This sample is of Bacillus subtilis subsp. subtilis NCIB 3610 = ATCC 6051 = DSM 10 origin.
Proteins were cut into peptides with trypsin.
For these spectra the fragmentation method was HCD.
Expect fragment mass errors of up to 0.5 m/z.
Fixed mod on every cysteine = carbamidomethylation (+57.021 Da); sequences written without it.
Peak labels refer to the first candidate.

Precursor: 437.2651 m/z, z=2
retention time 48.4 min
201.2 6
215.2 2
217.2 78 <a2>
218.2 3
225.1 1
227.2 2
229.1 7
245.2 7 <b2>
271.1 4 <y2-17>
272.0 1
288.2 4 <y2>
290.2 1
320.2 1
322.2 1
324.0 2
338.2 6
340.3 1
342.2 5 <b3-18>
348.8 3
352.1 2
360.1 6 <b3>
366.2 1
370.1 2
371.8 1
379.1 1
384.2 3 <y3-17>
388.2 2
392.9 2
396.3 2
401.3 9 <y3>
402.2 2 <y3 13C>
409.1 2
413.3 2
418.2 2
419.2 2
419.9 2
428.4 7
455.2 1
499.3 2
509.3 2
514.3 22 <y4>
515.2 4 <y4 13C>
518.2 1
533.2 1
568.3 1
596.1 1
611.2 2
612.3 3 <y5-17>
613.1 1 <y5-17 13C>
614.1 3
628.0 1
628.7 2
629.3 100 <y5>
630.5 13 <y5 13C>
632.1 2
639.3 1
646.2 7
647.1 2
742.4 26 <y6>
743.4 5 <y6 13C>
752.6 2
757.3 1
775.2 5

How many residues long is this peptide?
A total of 7 residues.

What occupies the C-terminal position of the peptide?
Arginine (R)

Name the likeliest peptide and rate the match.
MIDLLLR [confident, 99%]

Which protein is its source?
Polyketide biosynthesis protein PksE (pksE, O34787), residues 401 to 407.

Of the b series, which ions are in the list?
b2 and b3.

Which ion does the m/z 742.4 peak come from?
That peak, m/z 742.4, is y6: the last 6 residues (IDLLLR), charge 1+.

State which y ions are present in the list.
y2, y3, y4, y5 and y6.